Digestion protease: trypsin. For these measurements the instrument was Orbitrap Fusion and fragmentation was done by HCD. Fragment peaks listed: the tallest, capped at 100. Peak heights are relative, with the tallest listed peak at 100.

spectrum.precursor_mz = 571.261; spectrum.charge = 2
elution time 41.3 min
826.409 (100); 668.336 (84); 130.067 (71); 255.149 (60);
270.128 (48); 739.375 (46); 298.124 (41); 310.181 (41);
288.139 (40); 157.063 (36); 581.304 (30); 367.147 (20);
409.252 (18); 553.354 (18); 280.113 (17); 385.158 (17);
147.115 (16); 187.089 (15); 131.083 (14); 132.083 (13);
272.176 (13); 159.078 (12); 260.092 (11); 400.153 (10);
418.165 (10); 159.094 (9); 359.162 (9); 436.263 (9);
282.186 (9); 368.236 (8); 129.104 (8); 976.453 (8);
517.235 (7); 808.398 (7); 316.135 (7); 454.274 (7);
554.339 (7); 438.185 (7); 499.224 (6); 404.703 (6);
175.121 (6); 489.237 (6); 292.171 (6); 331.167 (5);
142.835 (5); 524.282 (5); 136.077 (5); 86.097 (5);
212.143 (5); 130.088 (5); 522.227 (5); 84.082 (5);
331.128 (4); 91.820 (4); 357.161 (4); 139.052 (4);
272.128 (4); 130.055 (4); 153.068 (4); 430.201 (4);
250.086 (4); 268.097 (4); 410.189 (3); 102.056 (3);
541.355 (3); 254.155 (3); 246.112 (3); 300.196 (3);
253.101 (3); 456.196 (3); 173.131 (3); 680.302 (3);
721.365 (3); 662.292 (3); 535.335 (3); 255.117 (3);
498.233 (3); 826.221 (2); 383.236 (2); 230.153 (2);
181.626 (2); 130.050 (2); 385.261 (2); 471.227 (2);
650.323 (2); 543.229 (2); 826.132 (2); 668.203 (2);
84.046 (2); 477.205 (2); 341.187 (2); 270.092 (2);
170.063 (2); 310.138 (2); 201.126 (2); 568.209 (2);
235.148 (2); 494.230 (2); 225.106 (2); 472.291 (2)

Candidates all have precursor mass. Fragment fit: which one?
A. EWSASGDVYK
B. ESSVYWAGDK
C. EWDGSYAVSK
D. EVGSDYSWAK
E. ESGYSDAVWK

Choice A, EWSASGDVYK.

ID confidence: high, 99%
Peak labels:
* 826.409 = y8
* 668.336 = y6
* 739.375 = y7
* 298.124 = b2-H2O
* 310.181 = y2
* 288.139 = a2
* 581.304 = y5
* 409.252 = y3
* 385.158 = b3-H2O
* 147.115 = y1
* 131.083 = internal SA-CO
* 159.078 = internal SA
* 260.092 = internal SGD
* 159.094 = imm(W)
* 359.162 = internal SGDV
* 129.104 = y1-H2O
* 808.398 = y8-H2O
* 316.135 = b2
* 404.703 = y8-H2O^2
* 292.171 = y2-H2O
* 524.282 = y4
* 136.077 = imm(Y)
* 130.088 = y1-NH3
* 84.082 = imm(K-NH3)
* 331.128 = internal ASGD
* 272.128 = internal GDV
* 102.056 = a1
* 246.112 = internal SAS
* 456.196 = b4-H2O
* 721.365 = y7-H2O
* 498.233 = y9-NH3^2
* 650.323 = y6-H2O
* 543.229 = b5-H2O
* 84.046 = imm(E-H2O)